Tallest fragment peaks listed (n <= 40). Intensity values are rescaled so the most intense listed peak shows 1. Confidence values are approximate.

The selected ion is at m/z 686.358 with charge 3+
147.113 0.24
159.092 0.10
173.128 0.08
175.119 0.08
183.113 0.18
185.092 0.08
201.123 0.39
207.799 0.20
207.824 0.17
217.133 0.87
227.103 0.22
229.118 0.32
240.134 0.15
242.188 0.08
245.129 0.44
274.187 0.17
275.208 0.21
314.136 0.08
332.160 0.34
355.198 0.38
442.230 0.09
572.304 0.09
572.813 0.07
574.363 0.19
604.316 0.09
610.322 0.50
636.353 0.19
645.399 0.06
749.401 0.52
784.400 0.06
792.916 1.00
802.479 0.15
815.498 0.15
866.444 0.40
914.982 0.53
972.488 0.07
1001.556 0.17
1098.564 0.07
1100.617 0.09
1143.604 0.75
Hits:
#1 LDPFSPEKPEDVEWLKK - almost certain
Backbone bonds with an ion: 11 of 16
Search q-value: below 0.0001
Protein's organism: Amycolatopsis mediterranei
Observed mass: 2056.052 Da
Assignments:
147.113 0.24 [y1]
159.092 0.10 [imm(W)]
173.128 0.08 [?]
175.119 0.08 [?]
183.113 0.18 [?]
185.092 0.08 [internal-SP]
201.123 0.39 [a2]
207.799 0.20 [?]
207.824 0.17 [?]
217.133 0.87 [internal-PF-CO]
227.103 0.22 [internal-PE]
229.118 0.32 [b2]
240.134 0.15 [?]
242.188 0.08 [internal-LK]
245.129 0.44 [internal-PF]
274.187 0.17 [?]
275.208 0.21 [y2]
314.136 0.08 [internal-SPE]
332.160 0.34 [internal-PFS]
355.198 0.38 [internal-PEK]
442.230 0.09 [internal-SPEK]
572.304 0.09 [y9^2+]
572.813 0.07 [?]
574.363 0.19 [y4]
604.316 0.09 [?]
610.322 0.50 [y15^3+]
636.353 0.19 [y10^2+]
645.399 0.06 [?]
749.401 0.52 [y12^2+]
784.400 0.06 [y13-NH3^2+]
792.916 1.00 [y13^2+]
802.479 0.15 [y6]
815.498 0.15 [?]
866.444 0.40 [y14^2+]
914.982 0.53 [y15^2+]
972.488 0.07 [y16^2+]
1001.556 0.17 [?]
1098.564 0.07 [?]
1100.617 0.09 [?]
1143.604 0.75 [y9]

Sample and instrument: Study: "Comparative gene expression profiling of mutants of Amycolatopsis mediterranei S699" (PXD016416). The sample analysed here came from Amycolatopsis mediterranei S699. Cells lysed in SDS/DTT buffer with heat-freeze cycles and bead beating, acetone/TCA precipitation, trypsin digestion (in-solution or in-gel), nanoLC C18 reversed-phase with data-dependent MS/MS on an Orbitrap. Enzyme: trypsin. Instrument used: Q Exactive.